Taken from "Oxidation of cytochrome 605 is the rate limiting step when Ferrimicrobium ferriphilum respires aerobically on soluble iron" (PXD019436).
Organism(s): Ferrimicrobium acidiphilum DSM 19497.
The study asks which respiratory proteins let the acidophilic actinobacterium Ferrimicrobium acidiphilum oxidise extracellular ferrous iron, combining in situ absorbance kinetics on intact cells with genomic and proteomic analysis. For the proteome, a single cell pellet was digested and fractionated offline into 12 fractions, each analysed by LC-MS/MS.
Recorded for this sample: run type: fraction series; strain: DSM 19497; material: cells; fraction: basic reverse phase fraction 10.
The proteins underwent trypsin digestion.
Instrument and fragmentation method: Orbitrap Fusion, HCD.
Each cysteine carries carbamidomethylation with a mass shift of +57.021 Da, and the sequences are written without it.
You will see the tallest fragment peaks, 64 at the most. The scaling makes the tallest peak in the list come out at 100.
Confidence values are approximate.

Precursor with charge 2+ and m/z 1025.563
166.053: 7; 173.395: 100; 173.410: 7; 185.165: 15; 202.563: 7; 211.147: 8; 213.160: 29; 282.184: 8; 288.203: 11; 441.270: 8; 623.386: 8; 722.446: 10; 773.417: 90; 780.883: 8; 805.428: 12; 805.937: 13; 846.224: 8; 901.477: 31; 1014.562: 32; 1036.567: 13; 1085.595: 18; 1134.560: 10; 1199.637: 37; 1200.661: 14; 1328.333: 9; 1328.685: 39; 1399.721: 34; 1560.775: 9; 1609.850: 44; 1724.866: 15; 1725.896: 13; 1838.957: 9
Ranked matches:
#1 VIIDPLAENAIQPSSVDLR | high, 99%
PTMs: none
Chemical formula: C90H152N24O30
Calculated mass: 2049.1106 Da
Cleavages seen: 11 of 18
Residues the ladder does not order: V1-I2, P5-L6, P13-D17, L18-R19
Fragment assignments:
ion	m/z
y7	773.417
y15	1609.850
y12	1328.685
y11	1199.637
y13	1399.721
y9	1014.562
y8	901.477
b2	213.160
y10	1085.595
y16	1724.866
a2	185.165
b10	1036.567
y15^2+ isotope	805.937
y15^2+	805.428
y2	288.203
b7	722.446
b4	441.270
int PLA	282.184